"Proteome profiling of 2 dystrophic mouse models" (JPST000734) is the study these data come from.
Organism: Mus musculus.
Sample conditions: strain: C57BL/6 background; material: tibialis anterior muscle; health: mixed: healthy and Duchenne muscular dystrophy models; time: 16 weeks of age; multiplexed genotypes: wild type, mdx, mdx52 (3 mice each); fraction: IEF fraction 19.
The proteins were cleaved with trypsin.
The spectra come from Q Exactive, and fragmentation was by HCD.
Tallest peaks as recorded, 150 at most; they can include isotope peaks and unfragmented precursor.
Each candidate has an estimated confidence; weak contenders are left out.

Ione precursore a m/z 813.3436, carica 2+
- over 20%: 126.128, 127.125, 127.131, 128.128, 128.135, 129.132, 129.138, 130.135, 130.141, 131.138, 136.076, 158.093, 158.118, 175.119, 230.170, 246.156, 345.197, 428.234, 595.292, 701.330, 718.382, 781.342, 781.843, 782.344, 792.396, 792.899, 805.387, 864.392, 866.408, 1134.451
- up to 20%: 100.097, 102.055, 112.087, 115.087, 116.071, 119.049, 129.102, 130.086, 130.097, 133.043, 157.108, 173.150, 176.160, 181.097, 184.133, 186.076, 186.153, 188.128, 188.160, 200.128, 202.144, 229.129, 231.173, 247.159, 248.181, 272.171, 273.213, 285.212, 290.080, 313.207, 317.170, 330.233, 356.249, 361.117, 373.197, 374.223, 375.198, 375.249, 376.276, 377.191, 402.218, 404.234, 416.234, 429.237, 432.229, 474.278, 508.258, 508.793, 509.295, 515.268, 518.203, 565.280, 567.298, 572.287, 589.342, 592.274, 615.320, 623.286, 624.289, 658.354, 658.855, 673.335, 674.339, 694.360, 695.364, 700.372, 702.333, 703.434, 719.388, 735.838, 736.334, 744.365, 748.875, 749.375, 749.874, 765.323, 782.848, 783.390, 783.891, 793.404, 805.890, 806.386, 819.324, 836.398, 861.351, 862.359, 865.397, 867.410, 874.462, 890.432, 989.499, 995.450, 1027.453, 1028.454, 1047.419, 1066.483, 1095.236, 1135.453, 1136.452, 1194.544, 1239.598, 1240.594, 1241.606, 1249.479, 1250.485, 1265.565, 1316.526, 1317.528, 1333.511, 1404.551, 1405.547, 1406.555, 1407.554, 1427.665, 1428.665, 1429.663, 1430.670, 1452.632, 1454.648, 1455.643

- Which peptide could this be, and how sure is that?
  1. (+229.16)-M(+15.99)DSGEYYC(+57.02)EAR	99%

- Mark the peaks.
  175.119 → y1
246.156 → y2
375.198 → y3
861.351 → y6
1047.419 → y8
1134.451 → y9
1249.479 → y10
765.323 → b5
157.108 → y1-H2O
158.093 → y1-NH3
229.129 → y2-NH3
518.203 → y4-NH3
428.234 → b2-CH4SO
515.268 → b3-CH4SO
572.287 → b4-CH4SO
701.330 → b5-CH4SO
864.392 → b6-CH4SO
1027.453 → b7-CH4SO
1316.526 → b9-CH4SO
781.342 → p-CH4SO++
102.055 → immonium E
112.087 → immonium R-NH3
133.043 → immonium C(cam)
136.076 → immonium Y
230.170 → whole tag
126.128 → reporter ion
127.125 → reporter ion
127.131 → reporter ion
128.128 → reporter ion
128.135 → reporter ion
129.132 → reporter ion
129.138 → reporter ion
130.135 → reporter ion
130.141 → reporter ion
131.138 → reporter ion
231.173 → whole tag M+1
247.159 → y2 M+1
429.237 → b2-CH4SO M+1
702.333 → b5-CH4SO M+1
781.843 → p-CH4SO++ M+1
782.344 → p-CH4SO++ M+2
782.848 → p-CH4SO++ M+3
862.359 → y6 M+1
865.397 → b6-CH4SO M+1
1028.454 → b7-CH4SO M+1
1135.453 → y9 M+1
1136.452 → y9 M+2
1250.485 → y10 M+1

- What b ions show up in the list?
  b5.

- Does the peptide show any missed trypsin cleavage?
  The peptide contains none.